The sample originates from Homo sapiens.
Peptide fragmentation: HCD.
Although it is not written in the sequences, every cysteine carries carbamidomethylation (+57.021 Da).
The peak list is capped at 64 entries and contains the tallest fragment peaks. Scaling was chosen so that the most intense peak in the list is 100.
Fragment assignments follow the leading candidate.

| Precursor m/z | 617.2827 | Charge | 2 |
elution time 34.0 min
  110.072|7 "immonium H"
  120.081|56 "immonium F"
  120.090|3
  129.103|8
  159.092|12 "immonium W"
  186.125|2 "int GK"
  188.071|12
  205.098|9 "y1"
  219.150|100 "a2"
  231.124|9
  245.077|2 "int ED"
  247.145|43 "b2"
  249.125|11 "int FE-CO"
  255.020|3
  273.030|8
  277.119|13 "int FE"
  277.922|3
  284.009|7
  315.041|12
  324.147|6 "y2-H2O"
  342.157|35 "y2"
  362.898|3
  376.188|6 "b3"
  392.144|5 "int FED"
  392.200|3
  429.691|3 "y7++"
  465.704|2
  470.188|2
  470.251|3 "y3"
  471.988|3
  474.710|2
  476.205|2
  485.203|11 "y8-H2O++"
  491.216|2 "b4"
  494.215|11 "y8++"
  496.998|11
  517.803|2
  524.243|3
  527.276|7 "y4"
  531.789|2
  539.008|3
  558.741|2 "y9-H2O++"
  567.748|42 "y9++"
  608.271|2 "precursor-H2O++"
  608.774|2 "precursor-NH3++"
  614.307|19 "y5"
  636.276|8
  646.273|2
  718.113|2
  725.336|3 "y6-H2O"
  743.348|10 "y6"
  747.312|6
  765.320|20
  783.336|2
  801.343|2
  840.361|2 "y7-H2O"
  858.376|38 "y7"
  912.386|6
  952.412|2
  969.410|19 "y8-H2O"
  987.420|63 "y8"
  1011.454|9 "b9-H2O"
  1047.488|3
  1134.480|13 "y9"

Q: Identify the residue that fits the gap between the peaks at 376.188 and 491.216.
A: The spacing of 115.028 matches aspartate (D), whose residue mass is 115.027.

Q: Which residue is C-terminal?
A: That is tryptophan (W).

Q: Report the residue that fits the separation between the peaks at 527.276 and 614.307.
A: The residue matching the gap of 87.031 is serine (S), residue mass 87.032.

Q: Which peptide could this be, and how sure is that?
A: {"VFEDESGKHW": "confident"}

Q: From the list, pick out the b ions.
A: b2, b3 and b4.

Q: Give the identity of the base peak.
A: m/z 219.150 = a2; the first 2 residues (VF), charge 1+, minus CO.